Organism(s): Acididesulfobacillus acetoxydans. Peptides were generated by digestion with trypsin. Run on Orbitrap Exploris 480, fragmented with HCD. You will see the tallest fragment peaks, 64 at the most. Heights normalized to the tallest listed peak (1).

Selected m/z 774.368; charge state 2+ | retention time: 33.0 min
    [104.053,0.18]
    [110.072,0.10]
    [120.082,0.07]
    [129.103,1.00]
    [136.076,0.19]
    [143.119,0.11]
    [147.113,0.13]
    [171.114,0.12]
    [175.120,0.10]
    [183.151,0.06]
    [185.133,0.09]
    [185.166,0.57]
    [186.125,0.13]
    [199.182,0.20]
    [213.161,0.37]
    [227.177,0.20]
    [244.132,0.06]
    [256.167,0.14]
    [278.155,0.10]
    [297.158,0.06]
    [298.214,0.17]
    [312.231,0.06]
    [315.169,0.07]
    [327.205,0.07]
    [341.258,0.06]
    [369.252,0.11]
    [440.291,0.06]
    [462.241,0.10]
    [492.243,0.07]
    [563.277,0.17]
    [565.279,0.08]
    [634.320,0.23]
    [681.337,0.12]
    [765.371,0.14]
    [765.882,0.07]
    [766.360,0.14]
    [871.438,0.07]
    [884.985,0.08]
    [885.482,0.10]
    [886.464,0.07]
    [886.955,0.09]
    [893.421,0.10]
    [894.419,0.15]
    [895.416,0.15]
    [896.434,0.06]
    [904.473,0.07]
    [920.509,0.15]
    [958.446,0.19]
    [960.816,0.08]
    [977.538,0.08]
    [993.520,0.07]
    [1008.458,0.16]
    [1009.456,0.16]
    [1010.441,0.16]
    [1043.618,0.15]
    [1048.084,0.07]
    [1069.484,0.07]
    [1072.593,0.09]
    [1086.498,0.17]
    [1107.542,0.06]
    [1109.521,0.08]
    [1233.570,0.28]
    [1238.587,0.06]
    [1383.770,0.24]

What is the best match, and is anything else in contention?
DAKFQSYMDALMK (confident, 99%)

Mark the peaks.
| m/z | ion |
|---|---|
| 129.103 | y1-H2O |
| 1233.570 | y10 |
| 136.076 | immonium Y |
| 958.446 | y8 |
| 104.053 | immonium M |
| 1086.498 | y9 |
| 765.371 | precursor-H2O^2 |
| 147.113 | y1 |
| 681.337 | y11^2 |
| 278.155 | y2 |
| 462.241 | b4 |
| 315.169 | b3 |
| 120.082 | immonium F |
| 1069.484 | y9-NH3 |
| 297.158 | b3-H2O |
Likely interfering peptide: IVVAYDKTGKPITTHDLEVDGAMAAWMR/4 at m/z 772.90, with y1 175.120, b2 213.161, b3 312.231, y3 492.243, y4 563.277, y5 634.320, y8 893.421